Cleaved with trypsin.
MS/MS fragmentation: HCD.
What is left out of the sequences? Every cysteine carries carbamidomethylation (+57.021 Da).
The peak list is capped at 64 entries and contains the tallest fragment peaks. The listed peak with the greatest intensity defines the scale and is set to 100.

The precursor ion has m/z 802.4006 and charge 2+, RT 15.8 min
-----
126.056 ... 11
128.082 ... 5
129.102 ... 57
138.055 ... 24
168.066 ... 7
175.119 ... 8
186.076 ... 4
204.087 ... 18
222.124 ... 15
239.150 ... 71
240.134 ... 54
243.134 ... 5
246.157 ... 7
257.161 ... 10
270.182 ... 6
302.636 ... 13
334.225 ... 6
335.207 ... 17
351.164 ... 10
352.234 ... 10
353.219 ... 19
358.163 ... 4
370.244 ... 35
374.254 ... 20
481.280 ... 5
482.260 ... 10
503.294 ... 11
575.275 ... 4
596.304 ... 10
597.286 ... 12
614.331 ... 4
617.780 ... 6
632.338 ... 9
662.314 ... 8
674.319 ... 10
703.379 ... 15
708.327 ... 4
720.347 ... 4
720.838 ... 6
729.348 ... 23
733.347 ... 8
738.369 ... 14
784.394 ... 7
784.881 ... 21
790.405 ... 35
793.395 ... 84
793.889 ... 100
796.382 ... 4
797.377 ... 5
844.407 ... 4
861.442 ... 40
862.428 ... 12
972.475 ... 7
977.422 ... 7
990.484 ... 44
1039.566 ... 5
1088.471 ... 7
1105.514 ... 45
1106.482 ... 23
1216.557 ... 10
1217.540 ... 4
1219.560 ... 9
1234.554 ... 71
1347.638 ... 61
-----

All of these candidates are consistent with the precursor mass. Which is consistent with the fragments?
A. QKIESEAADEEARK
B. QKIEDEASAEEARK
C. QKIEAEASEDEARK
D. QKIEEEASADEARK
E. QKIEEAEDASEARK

Result: B, QKIEDEASAEEARK.

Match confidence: 0.99
Peak labels:
y3: 374.254
y4: 503.294
y5: 632.338
y6: 703.379
y7: 790.405
y8: 861.442
y9: 990.484
y10: 1105.514
y11: 1234.554
y11^2: 617.780
y12: 1347.638
y12^2: 674.319
y13^2: 738.369
b2: 257.161
b3: 370.244
b13^2: 729.348
y1-18: 129.102
y5-18: 614.331
y8-17: 844.407
y11-18: 1216.557
y11-17: 1217.540
b2-18: 239.150
b2-17: 240.134
b3-18: 352.234
b3-17: 353.219
b4-18: 481.280
b4-17: 482.260
b5-18: 596.304
b5-17: 597.286
b7-18: 796.382
b7-17: 797.377
b13-18^2: 720.347
b13-17^2: 720.838
precursor-18^2: 793.395
precursor-17^2: 793.889
int IE: 243.134
int IED: 358.163